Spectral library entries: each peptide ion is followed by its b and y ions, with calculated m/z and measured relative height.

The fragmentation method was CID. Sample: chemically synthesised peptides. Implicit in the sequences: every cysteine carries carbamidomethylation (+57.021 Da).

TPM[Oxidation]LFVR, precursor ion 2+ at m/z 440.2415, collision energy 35
175.119 / 11% = y1+
199.108 / 9% = b2+
274.187 / 26% = y2+
341.191 / 27% = y5++
346.143 / 3% = b3+
389.718 / 100% = y6++
421.256 / 30% = y3+
459.227 / 9% = b4+
534.340 / 18% = y4+
606.296 / 11% = b5+
681.375 / 24% = y5+
705.364 / 8% = b6+
778.428 / 3% = y6+

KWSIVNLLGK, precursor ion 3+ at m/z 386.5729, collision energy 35
147.113 / 2% = y1+
158.094 / 1% = b2++
159.113 / 1% = y3++
201.610 / 4% = b3++
204.134 / 27% = y2+
215.655 / 4% = y4++
258.152 / 4% = b4++
272.676 / 35% = y5++
307.687 / 78% = b5++
315.182 / 4% = b2+
317.218 / 55% = y3+
322.211 / 19% = y6++
364.708 / 23% = b6++
378.753 / 4% = y7++
402.214 / 3% = b3+
421.250 / 42% = b7++
422.269 / 10% = y8++
430.302 / 24% = y4+
477.792 / 21% = b8++
506.303 / 6% = b9++
515.298 / 84% = b4+
515.308 / 84% = y9++
544.345 / 100% = y5+
614.366 / 19% = b5+
643.414 / 6% = y6+
728.409 / 12% = b6+
756.498 / 1% = y7+
841.493 / 3% = b7+
843.530 / 1% = y8+

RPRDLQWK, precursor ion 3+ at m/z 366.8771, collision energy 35
147.113 / 14% = y1+
167.100 / 1% = y2++
205.635 / 4% = b3++
231.129 / 1% = y3++
254.161 / 10% = b2+
263.148 / 47% = b4++
287.671 / 1% = y4++
319.690 / 5% = b5++
333.192 / 13% = y2+
345.184 / 7% = y5++
383.720 / 60% = b6++
410.262 / 2% = b3+
423.235 / 2% = y6++
461.251 / 4% = y3+
471.761 / 15% = y7++
476.759 / 100% = b7++
525.289 / 6% = b4+
574.335 / 15% = y4+
638.373 / 1% = b5+
689.362 / 2% = y5+
766.432 / 2% = b6+
942.516 / 1% = y7+

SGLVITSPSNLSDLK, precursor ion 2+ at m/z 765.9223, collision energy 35
258.145 / 11% = b3+
260.197 / 2% = y2+
357.213 / 22% = b4+
375.224 / 2% = y3+
437.237 / 1% = y8++
462.256 / 5% = y4+
470.297 / 22% = b5+
480.753 / 1% = y9++
531.277 / 1% = y10++
571.345 / 16% = b6+
575.340 / 2% = y5+
587.819 / 2% = y11++
637.354 / 9% = y12++
658.377 / 16% = b7+
689.383 / 2% = y6+
693.896 / 2% = y13++
722.406 / 1% = y14++
755.430 / 1% = b8+
776.415 / 2% = y7+
842.462 / 1% = b9+
873.468 / 81% = y8+
956.505 / 1% = b10+
960.500 / 65% = y9+
1061.547 / 100% = y10+
1069.589 / 5% = b11+
1156.621 / 4% = b12+
1174.631 / 50% = y11+
1271.648 / 4% = b13+
1273.700 / 4% = y12+
1384.732 / 4% = b14+
1386.784 / 1% = y13+

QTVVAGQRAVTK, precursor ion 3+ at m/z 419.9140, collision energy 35
147.113 / 14% = y1+
174.118 / 1% = y3++
230.114 / 15% = b2+
248.160 / 16% = y2+
287.687 / 2% = y5++
329.182 / 2% = b3+
347.229 / 5% = y3+
351.716 / 8% = y6++
380.227 / 98% = y7++
415.746 / 31% = y8++
418.266 / 1% = y4+
428.250 / 1% = b4+
465.280 / 100% = y9++
499.287 / 2% = b5+
514.814 / 98% = y10++
556.315 / 96% = b11++
565.338 / 14% = y11++
574.367 / 3% = y5+
684.367 / 21% = b7+
702.426 / 6% = y6+
759.447 / 1% = y7+
830.484 / 1% = y8+
840.469 / 1% = b8+
929.553 / 1% = y9+
1010.574 / 1% = b10+

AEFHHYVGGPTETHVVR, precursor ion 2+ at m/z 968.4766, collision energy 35
274.187 / 1% = y2+
348.155 / 1% = b3+
373.256 / 1% = y3+
469.756 / 1% = y8++
471.217 / 1% = b8++
485.214 / 10% = b4+
498.267 / 1% = y9++
510.315 / 3% = y4+
526.778 / 1% = y10++
548.254 / 1% = b10++
576.312 / 1% = y11++
598.778 / 1% = b11++
611.362 / 13% = y5+
622.273 / 19% = b5+
657.844 / 1% = y12++
663.299 / 1% = b12++
713.823 / 1% = b13++
726.373 / 18% = y13++
740.405 / 4% = y6+
782.352 / 1% = b14++
785.337 / 41% = b6+
794.903 / 13% = y14++
831.887 / 2% = b15++
841.453 / 2% = y7+
868.437 / 28% = y15++
881.421 / 2% = b16++
884.405 / 42% = b7+
932.958 / 1% = y16++
938.505 / 22% = y8+
941.426 / 11% = b8+
995.527 / 26% = y9+
998.448 / 8% = b9+
1052.548 / 100% = y10+
1095.501 / 1% = b10+
1151.617 / 82% = y11+
1196.548 / 1% = b11+
1314.680 / 75% = y12+
1325.591 / 8% = b12+
1426.639 / 1% = b13+
1451.739 / 40% = y13+
1563.698 / 2% = b14+
1588.798 / 1% = y14+
1662.766 / 3% = b15+
1735.866 / 1% = y15+
1761.834 / 6% = b16+
1864.909 / 1% = y16+

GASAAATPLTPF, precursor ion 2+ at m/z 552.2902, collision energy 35
166.086 / 7% = y1+
216.098 / 1% = b3+
263.139 / 28% = y2+
287.135 / 1% = b4+
358.172 / 6% = b5+
364.187 / 12% = y3+
429.209 / 56% = b6+
477.271 / 3% = y4+
530.257 / 86% = b7+
574.324 / 100% = y5+
627.310 / 1% = b8+
675.371 / 84% = y6+
740.394 / 15% = b9+
746.408 / 10% = y7+
817.445 / 2% = y8+
841.441 / 35% = b10+
888.483 / 1% = y9+
938.494 / 15% = b11+
975.515 / 1% = y10+